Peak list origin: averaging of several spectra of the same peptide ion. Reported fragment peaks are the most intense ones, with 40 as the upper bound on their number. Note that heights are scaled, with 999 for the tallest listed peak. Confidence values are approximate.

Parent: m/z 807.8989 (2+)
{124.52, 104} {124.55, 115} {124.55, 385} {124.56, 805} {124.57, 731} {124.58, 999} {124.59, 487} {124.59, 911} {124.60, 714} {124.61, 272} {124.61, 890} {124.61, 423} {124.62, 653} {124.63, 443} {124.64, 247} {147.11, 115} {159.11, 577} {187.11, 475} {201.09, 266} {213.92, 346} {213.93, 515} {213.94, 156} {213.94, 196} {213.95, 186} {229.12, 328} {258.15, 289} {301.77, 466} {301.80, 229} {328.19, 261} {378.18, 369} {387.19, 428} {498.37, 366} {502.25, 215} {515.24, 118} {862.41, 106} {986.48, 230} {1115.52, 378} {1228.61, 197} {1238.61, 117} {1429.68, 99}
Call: SVAEIESDRLHC[Carbamidomethyl]AK
Conf.: very strong
Mods: carbamidomethylation on C12
Matched intensity: 21%
Order not fixed by the main ion series: S1-V2, S7-L10, C12-A13
Fragment matches:
| m/z | ion |
|---|---|
| 147.11 | y1 |
| 159.11 | a2 |
| 187.11 | b2 |
| 258.15 | b3 |
| 378.18 | y3 |
| 387.19 | b4 |
| 515.24 | y4 |
| 986.48 | y8 |
| 1115.52 | y9 |
| 1228.61 | y10 |

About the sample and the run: The sample was sourced from Escherichia coli. The technique used to fragment the peptides was HCD.